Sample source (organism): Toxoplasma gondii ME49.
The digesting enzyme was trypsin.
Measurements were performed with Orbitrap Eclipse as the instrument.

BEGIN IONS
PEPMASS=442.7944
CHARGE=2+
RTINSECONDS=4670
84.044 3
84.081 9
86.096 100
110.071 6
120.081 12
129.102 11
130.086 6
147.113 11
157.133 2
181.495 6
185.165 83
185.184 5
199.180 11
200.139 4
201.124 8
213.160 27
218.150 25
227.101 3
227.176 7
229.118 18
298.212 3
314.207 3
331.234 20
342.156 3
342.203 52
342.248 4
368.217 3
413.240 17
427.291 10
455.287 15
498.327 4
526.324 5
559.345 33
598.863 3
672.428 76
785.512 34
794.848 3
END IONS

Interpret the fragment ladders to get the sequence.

The precursor appears at m/z 442.7944 with charge 2+; its neutral mass is 883.574 Da.

y fragments, read from the C-terminus, starting with one water and one proton (19.018):
y1 147.113: +128.095 = K
y2 218.150: +71.037 = A
y3 331.234: +113.084 = L/I
y5 559.345: +228.111 = a mass that would fit D + L/I, or E + V, or M + P
y6 672.428: +113.083 = L/I
y7 785.512: +113.084 = L/I
Remainder from the last y ion to MH+: 99.07 = V

Result: VLL[228.111]LAK, incomplete where a mass is shown. Each L may be isoleucine.

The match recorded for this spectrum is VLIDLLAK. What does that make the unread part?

Gap 228.111 -> DL (228.111)
Calculated mass 883.574 Da; observed 883.574 Da.

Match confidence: 0.99
Annotation: {"84.081": "imm K-NH3", "86.096": "imm L/I", "129.102": "y1-H2O", "130.086": "y1-NH3", "147.113": "y1", "185.165": "a2", "199.180": "internal-LI-CO", "200.139": "y2-H2O", "201.124": "y2-NH3", "213.160": "b2", "218.150": "y2", "227.176": "internal-LI", "229.118": "internal-ID", "298.212": "internal-LLA", "314.207": "y3-NH3", "331.234": "y3", "342.203": "internal-LID", "413.240": "internal-DLLA", "427.291": "y4-NH3", "455.287": "internal-LIDL", "559.345": "y5", "672.428": "y6", "785.512": "y7"}